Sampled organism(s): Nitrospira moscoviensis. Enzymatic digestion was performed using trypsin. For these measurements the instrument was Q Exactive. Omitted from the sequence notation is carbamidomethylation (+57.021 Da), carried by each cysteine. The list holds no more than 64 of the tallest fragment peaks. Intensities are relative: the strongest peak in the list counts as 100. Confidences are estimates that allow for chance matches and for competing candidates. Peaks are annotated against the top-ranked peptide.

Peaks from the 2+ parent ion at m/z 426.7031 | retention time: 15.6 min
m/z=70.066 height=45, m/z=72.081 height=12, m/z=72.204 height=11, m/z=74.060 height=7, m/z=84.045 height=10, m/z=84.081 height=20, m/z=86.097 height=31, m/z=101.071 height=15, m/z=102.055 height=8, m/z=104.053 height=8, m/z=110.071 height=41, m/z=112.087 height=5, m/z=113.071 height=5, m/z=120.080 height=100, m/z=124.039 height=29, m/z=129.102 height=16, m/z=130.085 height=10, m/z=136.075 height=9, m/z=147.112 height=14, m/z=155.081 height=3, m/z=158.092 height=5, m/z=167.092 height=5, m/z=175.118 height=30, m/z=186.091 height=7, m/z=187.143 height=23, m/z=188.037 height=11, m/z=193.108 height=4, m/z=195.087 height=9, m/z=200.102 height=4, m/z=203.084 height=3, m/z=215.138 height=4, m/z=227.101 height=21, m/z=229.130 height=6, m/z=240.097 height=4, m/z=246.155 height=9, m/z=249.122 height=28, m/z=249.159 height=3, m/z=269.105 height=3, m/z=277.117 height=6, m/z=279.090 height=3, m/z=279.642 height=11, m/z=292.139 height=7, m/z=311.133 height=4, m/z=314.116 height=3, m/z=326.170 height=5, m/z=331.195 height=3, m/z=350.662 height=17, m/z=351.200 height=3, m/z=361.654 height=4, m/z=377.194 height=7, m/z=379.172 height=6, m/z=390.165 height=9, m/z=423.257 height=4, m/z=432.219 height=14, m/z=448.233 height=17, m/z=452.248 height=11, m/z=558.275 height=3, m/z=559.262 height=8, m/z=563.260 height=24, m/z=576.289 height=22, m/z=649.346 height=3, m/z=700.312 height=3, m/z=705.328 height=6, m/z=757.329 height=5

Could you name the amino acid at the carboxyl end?
Arginine (R).

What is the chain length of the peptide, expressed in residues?
7 residues.

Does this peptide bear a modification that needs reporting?
No reportable modification.

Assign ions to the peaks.
y1 175.118, y2 246.155, y3 377.194, y4 448.233, y5 576.289, y6 705.328, b2 277.117, y1-NH3 158.092, y2-NH3 229.130, y5-NH3 559.262, a2 249.122, imm E-H2O 84.045, imm Q 101.071, imm E 102.055, imm M 104.053, imm R-NH3 112.087, imm F 120.080

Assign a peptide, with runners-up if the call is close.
{"FEQAMAR": "99%"}

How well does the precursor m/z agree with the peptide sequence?
Theoretical m/z = 426.7053, thus error = -5.1 ppm.

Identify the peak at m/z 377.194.
Ion: y3. m/z: 377.194. Corresponds to the last 3 residues (MAR), charge 1+.

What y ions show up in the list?
y1, y2, y3, y4, y5 and y6.